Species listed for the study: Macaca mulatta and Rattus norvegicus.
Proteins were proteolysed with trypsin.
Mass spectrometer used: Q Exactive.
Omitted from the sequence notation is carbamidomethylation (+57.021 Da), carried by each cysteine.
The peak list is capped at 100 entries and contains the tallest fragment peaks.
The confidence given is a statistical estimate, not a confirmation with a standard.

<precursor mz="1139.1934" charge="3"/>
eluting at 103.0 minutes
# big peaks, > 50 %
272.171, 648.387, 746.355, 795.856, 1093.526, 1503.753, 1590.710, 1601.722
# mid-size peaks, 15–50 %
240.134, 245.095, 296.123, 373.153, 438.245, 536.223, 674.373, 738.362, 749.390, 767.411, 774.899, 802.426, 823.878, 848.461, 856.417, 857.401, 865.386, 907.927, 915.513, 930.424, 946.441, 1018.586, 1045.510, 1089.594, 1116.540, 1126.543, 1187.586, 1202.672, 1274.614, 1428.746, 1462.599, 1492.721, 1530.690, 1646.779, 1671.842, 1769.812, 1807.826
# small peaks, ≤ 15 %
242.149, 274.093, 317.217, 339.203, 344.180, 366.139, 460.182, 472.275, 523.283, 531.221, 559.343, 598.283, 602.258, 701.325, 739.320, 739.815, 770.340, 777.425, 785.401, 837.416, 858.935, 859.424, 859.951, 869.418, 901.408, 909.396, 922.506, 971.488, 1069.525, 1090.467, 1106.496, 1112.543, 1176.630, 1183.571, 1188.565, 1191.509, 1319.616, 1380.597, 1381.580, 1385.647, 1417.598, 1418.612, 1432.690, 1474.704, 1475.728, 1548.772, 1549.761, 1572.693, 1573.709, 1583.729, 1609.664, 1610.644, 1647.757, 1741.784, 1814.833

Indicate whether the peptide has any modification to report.
Yep: phosphorylation on T11, oxidation on M19 and phosphorylation on S30.

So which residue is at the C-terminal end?
Arginine, i.e. R.

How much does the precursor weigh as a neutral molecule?
3414.558 Da; that is (m/z − 1.00728) times 3.

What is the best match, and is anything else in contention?
LAGAEEERPGT[Phospho]PELAPAPM[Oxidation]QSAAVAEPLPS[Phospho]PR 0.99

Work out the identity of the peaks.
240.134 is int APA, 242.149 is b3, 245.095 is int PM[Oxidation], 272.171 is y2, 373.153 is int PM[Oxidation]Q, 438.245 is y4-H3PO4, 460.182 is int PM[Oxidation]QS, 531.221 is int PM[Oxidation]QSA, 536.223 is y4, 602.258 is int PM[Oxidation]QSAA, 648.387 is y6-H3PO4, 746.355 is y6, 774.899 is y15-H3PO4 2+, 777.425 is y7-H3PO4, 823.878 is y15 2+, 848.461 is y8-H3PO4, 856.417 is b8, 857.401 is y7-H2O, 858.935 is y17-H3PO4 2+, 907.927 is y17 2+, 946.441 is y8, 1045.510 is y9, 1089.594 is y11-H3PO4, 1093.526 is b11-H3PO4, 1106.496 is b21-NH3 2+, 1116.540 is y10, 1176.630 is y12-H3PO4, 1187.586 is y11, 1191.509 is b11, 1274.614 is y12, 1319.616 is b13-H3PO4, 1385.647 is y13-NH3, 1417.598 is b13, 1418.612 is b13 M+1, 1432.690 is b14-H3PO4, 1503.753 is b15-H3PO4, 1530.690 is b14, 1548.772 is y15-H3PO4, 1572.693 is b30 2+, 1583.729 is b15-H2O, 1601.722 is b15, 1646.779 is y15, 1671.842 is b17-H3PO4, 1769.812 is b17, 1814.833 is y17